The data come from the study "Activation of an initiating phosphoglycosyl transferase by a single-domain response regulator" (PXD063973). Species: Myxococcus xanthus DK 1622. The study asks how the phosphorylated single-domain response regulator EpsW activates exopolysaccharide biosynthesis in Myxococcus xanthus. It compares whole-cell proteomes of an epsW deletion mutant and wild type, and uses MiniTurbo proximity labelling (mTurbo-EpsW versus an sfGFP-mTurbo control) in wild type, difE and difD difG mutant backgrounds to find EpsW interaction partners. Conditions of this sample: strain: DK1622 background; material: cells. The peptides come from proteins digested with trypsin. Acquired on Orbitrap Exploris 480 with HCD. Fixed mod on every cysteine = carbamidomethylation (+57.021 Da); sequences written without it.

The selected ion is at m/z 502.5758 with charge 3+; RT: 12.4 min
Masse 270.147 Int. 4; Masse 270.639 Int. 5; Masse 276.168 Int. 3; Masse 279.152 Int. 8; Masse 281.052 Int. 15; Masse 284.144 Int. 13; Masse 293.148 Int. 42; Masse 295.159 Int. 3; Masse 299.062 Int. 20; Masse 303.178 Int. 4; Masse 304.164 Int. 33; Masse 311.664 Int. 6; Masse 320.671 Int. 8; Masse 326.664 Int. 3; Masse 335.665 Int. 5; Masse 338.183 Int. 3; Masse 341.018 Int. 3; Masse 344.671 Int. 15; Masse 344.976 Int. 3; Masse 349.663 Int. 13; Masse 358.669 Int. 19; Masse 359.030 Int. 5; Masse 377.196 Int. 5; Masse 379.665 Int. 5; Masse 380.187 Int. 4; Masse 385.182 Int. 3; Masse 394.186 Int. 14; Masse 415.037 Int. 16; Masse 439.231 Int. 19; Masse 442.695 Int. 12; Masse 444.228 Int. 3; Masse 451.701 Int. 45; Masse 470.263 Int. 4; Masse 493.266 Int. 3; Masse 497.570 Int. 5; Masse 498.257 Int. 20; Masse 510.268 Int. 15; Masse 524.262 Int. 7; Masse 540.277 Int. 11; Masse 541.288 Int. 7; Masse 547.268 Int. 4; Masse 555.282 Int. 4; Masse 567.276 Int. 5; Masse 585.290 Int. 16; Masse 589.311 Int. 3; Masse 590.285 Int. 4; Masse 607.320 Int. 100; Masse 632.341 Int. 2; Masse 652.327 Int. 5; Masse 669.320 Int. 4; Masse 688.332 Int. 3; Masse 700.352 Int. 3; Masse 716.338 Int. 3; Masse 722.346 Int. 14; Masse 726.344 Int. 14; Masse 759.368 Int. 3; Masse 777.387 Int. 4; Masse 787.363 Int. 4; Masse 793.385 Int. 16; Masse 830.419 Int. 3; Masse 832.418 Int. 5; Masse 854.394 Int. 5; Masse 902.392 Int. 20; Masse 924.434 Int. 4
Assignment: AHPAFQQGETYTR
Assignment confidence: 90%
Mods: none | Calculated mass: 1504.7059 Da | From protein: Pyruvate carboxylase (pyc, Q1D5L2) | Residues: 441-453 | Organism: Myxococcus xanthus | Cleavage: one end was not made by the enzyme
Ions assigned:
ion	m/z
y4^2	270.639
y2	276.168
b6^2	326.664
b4	377.196
y3	439.231
b5	524.262
y4	540.277
b6	652.327
y5	669.320
y6	726.344
y7	854.394